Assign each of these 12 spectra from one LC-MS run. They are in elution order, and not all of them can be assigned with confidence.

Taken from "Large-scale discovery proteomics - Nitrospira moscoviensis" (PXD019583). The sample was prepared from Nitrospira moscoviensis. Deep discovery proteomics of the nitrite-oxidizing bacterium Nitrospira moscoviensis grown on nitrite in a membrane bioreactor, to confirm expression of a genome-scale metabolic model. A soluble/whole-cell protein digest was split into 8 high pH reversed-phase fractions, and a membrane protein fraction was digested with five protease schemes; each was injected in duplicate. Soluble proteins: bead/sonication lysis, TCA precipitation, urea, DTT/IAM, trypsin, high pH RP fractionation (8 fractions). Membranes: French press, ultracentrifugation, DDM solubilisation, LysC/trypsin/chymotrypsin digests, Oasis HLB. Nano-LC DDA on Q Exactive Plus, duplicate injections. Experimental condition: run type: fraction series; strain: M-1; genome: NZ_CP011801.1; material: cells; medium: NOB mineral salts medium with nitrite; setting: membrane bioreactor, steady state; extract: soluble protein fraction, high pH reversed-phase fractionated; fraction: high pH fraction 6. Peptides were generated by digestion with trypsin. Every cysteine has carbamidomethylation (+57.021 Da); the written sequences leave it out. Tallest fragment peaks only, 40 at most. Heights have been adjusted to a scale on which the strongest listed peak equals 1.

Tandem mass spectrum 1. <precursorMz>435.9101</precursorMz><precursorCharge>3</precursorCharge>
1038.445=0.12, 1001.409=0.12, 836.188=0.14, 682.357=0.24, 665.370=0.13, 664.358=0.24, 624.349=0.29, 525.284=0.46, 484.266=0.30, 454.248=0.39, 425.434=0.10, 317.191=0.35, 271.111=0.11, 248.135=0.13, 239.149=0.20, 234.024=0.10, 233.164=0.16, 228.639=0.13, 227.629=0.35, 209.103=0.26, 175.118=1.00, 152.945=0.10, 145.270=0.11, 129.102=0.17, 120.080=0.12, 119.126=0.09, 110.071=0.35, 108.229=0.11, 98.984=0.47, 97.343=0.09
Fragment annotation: 110.07: Imm-H, 120.08: b2-NH3^2+, 175.12: y1, 209.10: internal AH, 227.63: y4^2+, 239.15: b2-NH3, 317.19: y3, 454.25: y4, 484.27: b4, 525.28: y5, 624.35: y6, 664.36: b6-H2O, 682.36: b6
Interpretation: VRPMPTVAHAAR, probability 99%
Mods: none | Calculated monoisotopic mass: 1304.7136 Da

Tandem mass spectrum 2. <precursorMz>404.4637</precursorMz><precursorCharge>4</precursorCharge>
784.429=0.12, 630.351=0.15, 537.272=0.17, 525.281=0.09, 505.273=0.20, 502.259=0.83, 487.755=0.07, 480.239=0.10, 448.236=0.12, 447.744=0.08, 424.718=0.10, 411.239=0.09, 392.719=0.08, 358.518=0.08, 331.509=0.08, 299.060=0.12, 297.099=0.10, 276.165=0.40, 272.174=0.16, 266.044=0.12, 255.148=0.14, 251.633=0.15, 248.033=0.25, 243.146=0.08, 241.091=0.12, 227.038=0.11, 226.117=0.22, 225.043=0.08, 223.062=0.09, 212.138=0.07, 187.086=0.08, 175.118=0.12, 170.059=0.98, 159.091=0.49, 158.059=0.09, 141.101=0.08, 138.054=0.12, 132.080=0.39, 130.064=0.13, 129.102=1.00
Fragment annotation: 159.09: Imm-W, 175.12: y1, 251.63: y4^2+, 272.17: a2, 276.17: y2, 358.52: y9^3+, 392.72: y7-CH4SO^2+, 411.24: b3-NH3, 424.72: y7^2+, 502.26: y4, 505.27: y9-CH4SO^2+, 525.28: b4-NH3, 537.27: y9^2+, 630.35: y5, 784.43: y7-CH4SO
Interpretation: WIKNPQAM(ox)KPETR, probability 99%
Mods: oxidation on M8 | Calculated monoisotopic mass: 1613.8348 Da

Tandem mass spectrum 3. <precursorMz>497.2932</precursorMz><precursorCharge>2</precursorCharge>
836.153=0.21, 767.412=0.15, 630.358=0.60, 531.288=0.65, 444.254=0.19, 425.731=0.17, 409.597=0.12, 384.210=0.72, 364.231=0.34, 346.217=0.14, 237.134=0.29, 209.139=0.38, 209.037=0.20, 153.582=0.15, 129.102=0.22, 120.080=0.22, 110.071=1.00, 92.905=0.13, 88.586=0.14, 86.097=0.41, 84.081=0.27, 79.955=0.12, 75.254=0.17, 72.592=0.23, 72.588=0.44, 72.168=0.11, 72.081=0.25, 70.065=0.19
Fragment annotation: 70.07: Imm-P, 72.08: Imm-V, 86.10: Imm-L/I, 110.07: Imm-H, 209.14: internal HV-CO, 237.13: internal HV, 364.23: b3, 384.21: y7^2+, 444.25: y4, 531.29: y5, 630.36: y6, 767.41: y7
Interpretation: LLHVSPTAR, probability 99%
Mods: none | Calculated monoisotopic mass: 992.5767 Da

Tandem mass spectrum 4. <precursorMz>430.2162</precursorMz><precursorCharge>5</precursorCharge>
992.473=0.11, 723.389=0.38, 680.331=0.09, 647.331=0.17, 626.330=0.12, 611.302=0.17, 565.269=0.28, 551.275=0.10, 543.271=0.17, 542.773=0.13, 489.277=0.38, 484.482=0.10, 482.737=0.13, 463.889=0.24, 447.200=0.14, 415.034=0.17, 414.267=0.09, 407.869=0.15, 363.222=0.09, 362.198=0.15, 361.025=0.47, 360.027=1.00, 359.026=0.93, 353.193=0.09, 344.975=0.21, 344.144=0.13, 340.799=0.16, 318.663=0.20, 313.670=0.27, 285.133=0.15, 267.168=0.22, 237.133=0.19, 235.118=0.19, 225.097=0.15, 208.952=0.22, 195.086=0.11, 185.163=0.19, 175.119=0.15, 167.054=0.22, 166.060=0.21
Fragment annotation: 175.12: y1, 185.16: a2, 313.67: y6^2+, 353.19: y7-H2O^2+, 362.20: y7^2+, 407.87: y11^3+, 489.28: y5, 542.77: y10^2+, 543.27: y10^2+ isotope, 611.30: y11^2+, 626.33: y6, 680.33: b7, 723.39: y7
Interpretation: LVHGGSEVFHSHHPHGGSIR, probability 55%; else IVHGGSEVFHSHHPHGGSIR, probability 35%
The sequence fits with Ile and with Leu.

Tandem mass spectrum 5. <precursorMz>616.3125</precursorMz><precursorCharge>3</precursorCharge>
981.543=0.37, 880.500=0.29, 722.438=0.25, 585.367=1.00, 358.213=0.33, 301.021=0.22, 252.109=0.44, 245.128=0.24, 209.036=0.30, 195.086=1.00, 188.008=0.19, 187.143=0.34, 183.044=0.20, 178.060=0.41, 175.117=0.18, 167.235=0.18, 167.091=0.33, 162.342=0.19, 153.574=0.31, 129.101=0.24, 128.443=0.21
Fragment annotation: 167.09: a2, 175.12: y1, 195.09: b2, 245.13: y2-NH3, 252.11: b3, 358.21: y3-NH3, 585.37: y5, 722.44: y6, 880.50: y8, 981.54: y9
Interpretation: GHGVSFGSHTASHPILSR, probability 90%
Mods: none | Calculated monoisotopic mass: 1845.9234 Da

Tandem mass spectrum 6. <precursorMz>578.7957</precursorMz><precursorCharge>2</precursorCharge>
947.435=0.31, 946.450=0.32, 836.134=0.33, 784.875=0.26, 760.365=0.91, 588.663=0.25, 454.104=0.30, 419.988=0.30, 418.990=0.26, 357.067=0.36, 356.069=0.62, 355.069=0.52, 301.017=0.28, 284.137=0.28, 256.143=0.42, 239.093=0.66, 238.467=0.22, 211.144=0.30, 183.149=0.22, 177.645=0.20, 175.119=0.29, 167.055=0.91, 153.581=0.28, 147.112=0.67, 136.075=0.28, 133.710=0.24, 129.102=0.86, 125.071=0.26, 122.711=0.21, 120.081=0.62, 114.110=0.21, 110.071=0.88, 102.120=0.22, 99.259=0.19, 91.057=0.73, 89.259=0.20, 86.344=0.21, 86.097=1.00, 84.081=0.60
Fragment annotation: 84.08: Imm-K-NH3, 86.10: Imm-L/I, 110.07: Imm-H, 120.08: Imm-F, 129.10: y1-H2O, 147.11: y1, 183.15: a2, 211.14: b2, 760.37: y7, 946.45: y8
Interpretation: LPWSHGNAFK, probability 90%
Mods: none | Calculated monoisotopic mass: 1155.5825 Da

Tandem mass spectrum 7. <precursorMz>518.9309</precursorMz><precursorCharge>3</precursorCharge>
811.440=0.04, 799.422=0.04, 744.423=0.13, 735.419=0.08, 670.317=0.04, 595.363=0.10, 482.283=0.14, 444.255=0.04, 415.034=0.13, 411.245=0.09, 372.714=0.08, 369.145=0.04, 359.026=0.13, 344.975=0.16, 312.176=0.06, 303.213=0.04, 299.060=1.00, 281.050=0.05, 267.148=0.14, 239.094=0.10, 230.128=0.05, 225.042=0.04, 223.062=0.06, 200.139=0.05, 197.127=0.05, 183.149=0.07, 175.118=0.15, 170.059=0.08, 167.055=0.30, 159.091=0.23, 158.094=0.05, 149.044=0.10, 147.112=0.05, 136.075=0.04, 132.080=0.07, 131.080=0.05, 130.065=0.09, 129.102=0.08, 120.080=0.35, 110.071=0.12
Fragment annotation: 110.07: Imm-H, 158.09: y1-NH3, 159.09: Imm-W, 175.12: y1, 230.13: a2, 312.18: y2, 411.25: y3, 482.28: y4, 595.36: y5, 735.42: y7-CH4SO, 799.42: y7
Interpretation: WAQEQLGM(ox)IAVHR, probability 99%
Mods: oxidation on M8 | Calculated monoisotopic mass: 1553.7773 Da

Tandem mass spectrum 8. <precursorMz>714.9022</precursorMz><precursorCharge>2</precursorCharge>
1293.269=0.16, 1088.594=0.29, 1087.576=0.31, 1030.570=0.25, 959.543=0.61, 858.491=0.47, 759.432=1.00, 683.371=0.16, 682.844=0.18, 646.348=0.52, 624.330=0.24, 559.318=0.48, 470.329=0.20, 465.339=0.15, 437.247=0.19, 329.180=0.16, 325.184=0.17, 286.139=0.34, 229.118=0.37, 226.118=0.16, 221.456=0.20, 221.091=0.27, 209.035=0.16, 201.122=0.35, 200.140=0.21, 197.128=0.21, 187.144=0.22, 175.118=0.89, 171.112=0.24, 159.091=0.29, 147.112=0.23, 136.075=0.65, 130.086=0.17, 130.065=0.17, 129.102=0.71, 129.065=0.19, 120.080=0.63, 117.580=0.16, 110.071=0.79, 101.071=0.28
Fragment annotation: 175.12: y1, 201.12: a2, 229.12: b2, 286.14: internal DLG, 329.18: internal GATV, 559.32: y5, 646.35: y6, 759.43: y7, 858.49: y8, 959.54: y9, 1030.57: y10
Interpretation: LDLGATVLSPSTVR, probability 99%
Mods: none | Calculated monoisotopic mass: 1427.7984 Da

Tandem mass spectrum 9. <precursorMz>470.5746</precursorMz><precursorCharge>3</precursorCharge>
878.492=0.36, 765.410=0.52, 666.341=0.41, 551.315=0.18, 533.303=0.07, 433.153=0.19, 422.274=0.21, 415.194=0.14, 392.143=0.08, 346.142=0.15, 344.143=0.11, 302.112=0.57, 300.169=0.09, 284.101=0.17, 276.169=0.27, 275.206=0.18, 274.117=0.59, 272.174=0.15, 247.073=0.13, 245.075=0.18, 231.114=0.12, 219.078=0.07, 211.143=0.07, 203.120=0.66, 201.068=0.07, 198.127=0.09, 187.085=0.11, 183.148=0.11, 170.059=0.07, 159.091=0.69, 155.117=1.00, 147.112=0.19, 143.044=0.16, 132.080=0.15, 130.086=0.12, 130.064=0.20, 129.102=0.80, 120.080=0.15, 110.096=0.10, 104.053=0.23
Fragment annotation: 104.05: Imm-M, 120.08: Imm-F, 129.10: y1-H2O, 130.09: y1-NH3, 147.11: y1, 159.09: Imm-W, 203.12: a2, 219.08: internal MD-CO, 231.11: b2, 245.08: internal DE, 247.07: internal MD, 272.17: internal WL-CO, 274.12: internal DW-CO, 275.21: y2, 276.17: internal FK, 300.17: internal WL, 302.11: internal DW, 344.14: internal VDE, 346.14: b3, 392.14: internal DEF, 415.19: internal DWL, 422.27: y3, 433.15: internal MDW, 533.30: y4-H2O, 551.32: y4, 666.34: y5, 765.41: y6, 878.49: y7
Interpretation: VMDWLVDEFKK, probability 99%
Mods: none | Calculated monoisotopic mass: 1408.7061 Da

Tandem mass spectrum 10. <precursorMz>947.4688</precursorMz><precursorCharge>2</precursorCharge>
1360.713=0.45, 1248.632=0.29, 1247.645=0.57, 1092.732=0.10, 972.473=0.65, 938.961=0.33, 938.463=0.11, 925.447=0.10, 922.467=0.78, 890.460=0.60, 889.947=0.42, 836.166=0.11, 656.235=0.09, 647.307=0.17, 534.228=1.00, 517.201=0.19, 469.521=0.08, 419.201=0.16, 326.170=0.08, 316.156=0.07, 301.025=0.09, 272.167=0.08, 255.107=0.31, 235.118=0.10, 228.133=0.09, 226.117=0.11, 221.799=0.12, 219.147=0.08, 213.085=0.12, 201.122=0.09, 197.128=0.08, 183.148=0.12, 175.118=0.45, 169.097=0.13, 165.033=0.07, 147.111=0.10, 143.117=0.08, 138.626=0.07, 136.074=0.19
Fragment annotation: 175.12: y1, 201.12: internal LS, 255.11: b2-NH3, 326.17: internal DLP, 419.20: b3, 517.20: b4-NH3, 534.23: b4, 647.31: b5, 922.47: y9, 938.46: prec-H2O^2+, 938.96: prec-NH3^2+, 972.47: b8, 1360.71: y13
Interpretation: DRFDLPLDLSGGTGFQR, probability 90%
Mods: none | Calculated monoisotopic mass: 1892.9381 Da

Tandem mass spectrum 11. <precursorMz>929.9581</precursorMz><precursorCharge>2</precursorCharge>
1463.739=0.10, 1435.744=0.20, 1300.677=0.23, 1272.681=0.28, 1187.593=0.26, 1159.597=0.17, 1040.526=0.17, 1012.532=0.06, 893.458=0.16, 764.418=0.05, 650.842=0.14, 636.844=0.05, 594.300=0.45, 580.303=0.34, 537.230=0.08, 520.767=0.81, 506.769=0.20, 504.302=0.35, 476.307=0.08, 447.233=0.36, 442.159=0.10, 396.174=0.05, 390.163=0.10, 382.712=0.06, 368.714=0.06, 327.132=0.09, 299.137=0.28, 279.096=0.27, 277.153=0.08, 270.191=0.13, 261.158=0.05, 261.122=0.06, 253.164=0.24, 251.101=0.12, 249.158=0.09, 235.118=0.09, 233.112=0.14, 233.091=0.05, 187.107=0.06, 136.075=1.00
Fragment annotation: 136.08: Imm-Y, 233.11: y2, 235.12: internal PH, 249.16: internal LY-CO, 251.10: internal YD-CO, 253.16: b2-NH3, 261.12: internal PY, 261.16: internal FL, 270.19: b2, 277.15: internal LY, 279.10: internal YD, 299.14: internal YY-CO, 327.13: internal YY, 390.16: internal PYE, 396.17: y3, 442.16: internal YYD, 447.23: b7^2+, 476.31: a4, 504.30: b4, 520.77: b8^2+, 537.23: internal PYEF, 594.30: b9^2+, 650.84: b10^2+, 764.42: b6, 893.46: b7, 1012.53: a8, 1040.53: b8, 1159.60: a9, 1187.59: b9, 1272.68: a10, 1300.68: b10, 1435.74: a11, 1463.74: b11
Interpretation: LRPHPYEFFLYYDV, probability 99%
Mods: none | Calculated monoisotopic mass: 1857.9090 Da

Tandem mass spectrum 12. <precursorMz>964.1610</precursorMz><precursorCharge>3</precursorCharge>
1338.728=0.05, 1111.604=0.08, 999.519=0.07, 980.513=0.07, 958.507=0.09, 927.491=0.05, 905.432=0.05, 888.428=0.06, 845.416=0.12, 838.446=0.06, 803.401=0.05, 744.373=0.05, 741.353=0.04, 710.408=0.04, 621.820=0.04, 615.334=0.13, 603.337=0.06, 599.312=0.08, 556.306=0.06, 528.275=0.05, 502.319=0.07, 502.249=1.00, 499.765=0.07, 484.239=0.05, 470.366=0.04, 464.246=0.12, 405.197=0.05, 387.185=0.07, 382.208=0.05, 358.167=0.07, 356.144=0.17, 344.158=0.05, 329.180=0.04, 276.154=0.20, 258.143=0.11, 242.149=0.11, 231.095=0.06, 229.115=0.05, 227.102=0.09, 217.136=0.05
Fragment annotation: 227.10: internal PE, 231.10: internal TE, 242.15: internal LQ, 258.14: y2-H2O, 276.15: y2, 329.18: internal AASV, 356.14: internal PEE, 387.19: y3-H2O, 405.20: y3, 484.24: y4-H2O, 502.25: y4, 528.28: b5, 599.31: b6, 615.33: y5, 744.37: y6, 838.45: b9-H2O, 845.42: y7, 927.49: b10, 958.51: y8, 980.51: b11-H2O, 1111.60: b12
Interpretation: TALQNAASVAALMLTTEVM(ox)ITEIPEEK, probability 70%; else TALQNAASVAALM(ox)LTTEVMITEIPEEK, probability 15%
Positional isomers that this scan does not fully resolve.